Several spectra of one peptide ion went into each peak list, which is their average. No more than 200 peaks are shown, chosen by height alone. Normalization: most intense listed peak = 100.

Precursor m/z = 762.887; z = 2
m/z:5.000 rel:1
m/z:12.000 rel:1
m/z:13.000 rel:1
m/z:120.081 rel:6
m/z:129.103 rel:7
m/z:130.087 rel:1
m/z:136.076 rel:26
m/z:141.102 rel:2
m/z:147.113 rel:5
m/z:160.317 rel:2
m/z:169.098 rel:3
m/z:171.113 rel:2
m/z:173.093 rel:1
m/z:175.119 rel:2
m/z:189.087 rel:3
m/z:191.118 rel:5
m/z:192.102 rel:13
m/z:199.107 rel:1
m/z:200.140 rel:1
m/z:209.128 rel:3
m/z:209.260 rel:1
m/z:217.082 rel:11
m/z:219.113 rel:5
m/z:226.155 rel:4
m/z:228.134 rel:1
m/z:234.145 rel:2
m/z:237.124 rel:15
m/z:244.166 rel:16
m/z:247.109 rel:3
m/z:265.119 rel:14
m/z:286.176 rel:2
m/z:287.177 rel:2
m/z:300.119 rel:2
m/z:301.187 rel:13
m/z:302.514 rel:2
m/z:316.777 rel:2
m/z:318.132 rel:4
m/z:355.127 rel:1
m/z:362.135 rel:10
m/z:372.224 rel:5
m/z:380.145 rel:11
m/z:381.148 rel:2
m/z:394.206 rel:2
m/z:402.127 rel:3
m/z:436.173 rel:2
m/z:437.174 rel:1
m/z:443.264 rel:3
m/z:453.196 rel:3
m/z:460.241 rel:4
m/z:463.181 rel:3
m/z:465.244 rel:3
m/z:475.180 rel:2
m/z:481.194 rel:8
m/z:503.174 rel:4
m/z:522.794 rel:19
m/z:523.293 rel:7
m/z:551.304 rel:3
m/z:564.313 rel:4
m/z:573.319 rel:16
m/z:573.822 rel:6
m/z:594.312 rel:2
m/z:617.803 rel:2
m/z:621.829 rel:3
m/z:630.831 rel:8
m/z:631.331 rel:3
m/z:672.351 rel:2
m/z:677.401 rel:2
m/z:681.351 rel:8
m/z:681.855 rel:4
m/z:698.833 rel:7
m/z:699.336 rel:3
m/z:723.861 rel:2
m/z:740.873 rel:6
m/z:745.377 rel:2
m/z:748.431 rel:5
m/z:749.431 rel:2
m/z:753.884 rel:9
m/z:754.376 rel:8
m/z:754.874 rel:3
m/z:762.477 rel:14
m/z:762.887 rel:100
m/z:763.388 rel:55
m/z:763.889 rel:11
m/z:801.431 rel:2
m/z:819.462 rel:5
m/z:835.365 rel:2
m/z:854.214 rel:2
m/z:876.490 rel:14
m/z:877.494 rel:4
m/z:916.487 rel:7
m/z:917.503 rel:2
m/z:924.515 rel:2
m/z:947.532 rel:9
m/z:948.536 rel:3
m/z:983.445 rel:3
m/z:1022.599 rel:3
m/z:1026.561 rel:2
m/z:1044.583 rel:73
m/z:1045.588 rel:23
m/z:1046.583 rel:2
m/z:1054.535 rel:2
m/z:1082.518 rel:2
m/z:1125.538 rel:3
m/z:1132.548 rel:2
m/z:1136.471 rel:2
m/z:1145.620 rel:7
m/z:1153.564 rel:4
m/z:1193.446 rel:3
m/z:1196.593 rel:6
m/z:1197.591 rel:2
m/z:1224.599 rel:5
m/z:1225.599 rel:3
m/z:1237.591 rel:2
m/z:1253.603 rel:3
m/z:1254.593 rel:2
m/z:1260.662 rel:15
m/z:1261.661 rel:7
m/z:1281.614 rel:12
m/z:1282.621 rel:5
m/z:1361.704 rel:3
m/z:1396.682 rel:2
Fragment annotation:
147.11  y1 +K
244.17  y2 +P
301.19  y3 +G
372.22  y4 +A
443.26  y5 +A
1022.60  y12
1260.66  y14 +D[Cation:Na]T
630.83  y14++
1361.70  y15 +T
681.35  y15++
265.12  b2 +YT
402.13  b3 +D[Cation:Na]
503.17  b4 +T
983.45  b10
1082.52  b11 +V
1224.60  b13 +AA
1281.61  b14 +G
129.10  y1-H2O
130.09  y1-NH3
226.16  y2-H2O
621.83  y14-H2O++
672.35  y15-H2O++
247.11  b2-H2O
237.12  a2
475.18  a4
1196.59  a13
1253.60  a14
753.88  precursor-H2O++
754.38  precursor-NH3++
762.89  precursor++
136.08  imm. Y
631.33  y14++ 13C
681.86  y15++ 13C
754.87  precursor-NH3++ 13C
763.39  precursor++ 13C
763.89  precursor++ 13C2
1197.59  a13 13C
1225.60  b13 13C
1254.59  a14 13C
1261.66  y14 13C
1282.62  b14 13C
Peptide: YTDTPAGAALVAAGPK with a sodium ion in place of a proton (+21.982 Da) (unlocalised) (prob. 99%)
Organism: Escherichia coli

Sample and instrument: This one is from Escherichia coli. Fragmentation = HCD.